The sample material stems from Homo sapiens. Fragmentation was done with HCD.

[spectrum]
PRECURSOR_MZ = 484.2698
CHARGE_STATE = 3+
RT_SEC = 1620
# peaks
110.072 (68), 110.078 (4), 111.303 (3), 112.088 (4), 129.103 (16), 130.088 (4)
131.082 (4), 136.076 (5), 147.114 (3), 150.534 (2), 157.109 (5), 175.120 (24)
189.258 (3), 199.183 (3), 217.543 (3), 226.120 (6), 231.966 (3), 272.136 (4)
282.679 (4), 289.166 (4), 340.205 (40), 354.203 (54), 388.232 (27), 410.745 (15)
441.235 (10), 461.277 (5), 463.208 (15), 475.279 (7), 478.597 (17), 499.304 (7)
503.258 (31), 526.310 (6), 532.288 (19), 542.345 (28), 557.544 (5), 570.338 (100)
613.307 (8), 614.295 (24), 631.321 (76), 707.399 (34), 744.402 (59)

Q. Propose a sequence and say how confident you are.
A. RQLTAHLQDVNR (99%)

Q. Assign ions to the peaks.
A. y1+ 175.120 | y2+ 289.166 | y3+ 388.232 | y4+ 503.258 | y5+ 631.321 | y6+ 744.402 | y7++ 441.235 | b4+ 499.304 | b5+ 570.338 | b6+ 707.399 | b6++ 354.203 | b7++ 410.745 | b9++ 532.288 | y1-H2O+ 157.109 | y2-NH3+ 272.136 | y5-H2O+ 613.307 | y5-NH3+ 614.295 | a5+ 542.345 | precursor-NH3+++ 478.597 | imm H 110.072 | imm R-NH3 112.088